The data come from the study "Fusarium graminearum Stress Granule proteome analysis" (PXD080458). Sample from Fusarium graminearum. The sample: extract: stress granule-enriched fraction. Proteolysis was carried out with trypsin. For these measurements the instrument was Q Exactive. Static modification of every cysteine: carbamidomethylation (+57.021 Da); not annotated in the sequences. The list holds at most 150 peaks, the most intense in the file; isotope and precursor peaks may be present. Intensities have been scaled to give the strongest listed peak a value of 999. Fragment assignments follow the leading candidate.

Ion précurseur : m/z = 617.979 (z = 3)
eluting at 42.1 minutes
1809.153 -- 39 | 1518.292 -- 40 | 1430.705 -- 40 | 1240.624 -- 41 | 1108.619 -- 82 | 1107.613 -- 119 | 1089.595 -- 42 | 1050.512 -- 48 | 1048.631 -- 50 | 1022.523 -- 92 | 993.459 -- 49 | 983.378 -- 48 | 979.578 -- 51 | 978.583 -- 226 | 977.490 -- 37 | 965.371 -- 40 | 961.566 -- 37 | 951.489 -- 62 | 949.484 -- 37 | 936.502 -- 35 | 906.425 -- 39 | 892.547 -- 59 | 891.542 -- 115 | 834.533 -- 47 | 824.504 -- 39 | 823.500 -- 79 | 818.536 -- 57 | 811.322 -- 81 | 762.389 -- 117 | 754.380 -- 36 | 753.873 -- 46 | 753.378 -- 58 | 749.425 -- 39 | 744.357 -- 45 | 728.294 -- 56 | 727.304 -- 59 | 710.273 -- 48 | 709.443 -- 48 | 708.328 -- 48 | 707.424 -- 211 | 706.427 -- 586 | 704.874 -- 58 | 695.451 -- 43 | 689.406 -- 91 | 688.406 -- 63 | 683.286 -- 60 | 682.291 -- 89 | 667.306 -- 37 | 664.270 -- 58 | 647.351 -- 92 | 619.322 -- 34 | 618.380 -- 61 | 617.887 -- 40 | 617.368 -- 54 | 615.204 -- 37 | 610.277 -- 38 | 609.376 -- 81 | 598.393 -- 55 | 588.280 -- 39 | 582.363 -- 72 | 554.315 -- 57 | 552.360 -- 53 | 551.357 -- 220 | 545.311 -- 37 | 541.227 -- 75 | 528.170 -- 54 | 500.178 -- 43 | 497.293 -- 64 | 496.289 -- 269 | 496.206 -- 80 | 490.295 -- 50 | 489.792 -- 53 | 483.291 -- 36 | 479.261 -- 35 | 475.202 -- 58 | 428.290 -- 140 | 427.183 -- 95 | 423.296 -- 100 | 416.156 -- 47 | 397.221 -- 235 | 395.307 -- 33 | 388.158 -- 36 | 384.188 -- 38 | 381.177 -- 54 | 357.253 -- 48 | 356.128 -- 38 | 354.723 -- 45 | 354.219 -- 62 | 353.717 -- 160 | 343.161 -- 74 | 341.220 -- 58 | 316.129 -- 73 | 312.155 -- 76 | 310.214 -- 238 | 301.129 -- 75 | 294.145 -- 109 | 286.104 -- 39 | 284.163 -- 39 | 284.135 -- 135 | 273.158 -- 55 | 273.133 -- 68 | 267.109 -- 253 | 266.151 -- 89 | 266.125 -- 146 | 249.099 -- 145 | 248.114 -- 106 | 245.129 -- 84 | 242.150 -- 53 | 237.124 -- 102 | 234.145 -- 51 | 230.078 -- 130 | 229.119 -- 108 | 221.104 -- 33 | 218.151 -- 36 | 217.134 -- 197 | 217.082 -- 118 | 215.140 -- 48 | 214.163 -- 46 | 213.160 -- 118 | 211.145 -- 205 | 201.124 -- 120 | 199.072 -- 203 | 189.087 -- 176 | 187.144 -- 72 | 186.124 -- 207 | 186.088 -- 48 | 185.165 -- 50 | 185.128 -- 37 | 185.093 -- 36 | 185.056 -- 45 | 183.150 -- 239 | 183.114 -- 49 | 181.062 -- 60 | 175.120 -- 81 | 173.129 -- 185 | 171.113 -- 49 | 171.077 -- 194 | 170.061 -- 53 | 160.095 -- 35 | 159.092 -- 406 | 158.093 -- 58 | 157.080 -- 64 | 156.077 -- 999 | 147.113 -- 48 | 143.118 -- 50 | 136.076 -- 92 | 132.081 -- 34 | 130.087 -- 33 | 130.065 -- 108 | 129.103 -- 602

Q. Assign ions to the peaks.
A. 156.077 is y(1), 284.135 is y(2), 397.221 is y(3), 496.289 is y(4), 609.376 is y(5), 706.427 is y(6), 353.717 is y(6)²⁺, 891.542 is y(8), 978.583 is y(9), 489.792 is y(9)²⁺, 1107.613 is y(10), 554.315 is y(10)²⁺, 647.351 is y(11)²⁺, 217.082 is b(2), 266.125 is y(2)-H2O, 267.109 is y(2)-NH3, 479.261 is y(4)-NH3, 689.406 is y(6)-NH3, 545.311 is y(10)-H2O²⁺, 753.378 is y(13)-NH3²⁺, 199.072 is b(2)-H2O, 312.155 is b(3)-H2O, 427.183 is b(4)-H2O, 541.227 is b(5)-H2O, 727.304 is b(6)-H2O, 728.294 is b(6)-NH3, 189.087 is a(2), 173.129 is internal SL-CO, 183.114 is internal SL-H2O, 183.150 is internal PI-CO, 185.165 is internal IV-CO, 186.124 is internal GK, 201.124 is internal SL, 211.145 is internal PI, 213.160 is internal IV, 229.119 is internal LD, 230.078 is internal DN, 242.150 is internal LQ, 273.133 is internal NW-CO, 273.158 is internal SGK, 301.129 is internal NW, 310.214 is internal PIV, 316.129 is internal WE, 341.220 is internal VLQ, 343.161 is internal LDN, 416.156 is internal DNW, 423.296 is internal PIVL, 551.357 is internal PIVLQ, 159.092 is W immonium, 157.080 is y(1) M+1, 160.095 is W immonium M+1, 354.219 is y(6)²⁺ M+1, 354.723 is y(6)²⁺ M+2, 490.295 is y(9)²⁺ M+1, 497.293 is y(4) M+1, 552.360 is internal PIVLQ M+1, 753.873 is y(13)-NH3²⁺ M+1, 754.380 is y(13)-NH3²⁺ M+2, 892.547 is y(8) M+1, 1108.619 is y(10) M+1

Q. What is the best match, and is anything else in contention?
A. ESLDNWESGKPIVLQH (99%)

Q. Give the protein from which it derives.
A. J domain-containing protein (FUG_LOCUS257858, A0A2H3FVS5, Gibberella zeae), residues 246 to 261.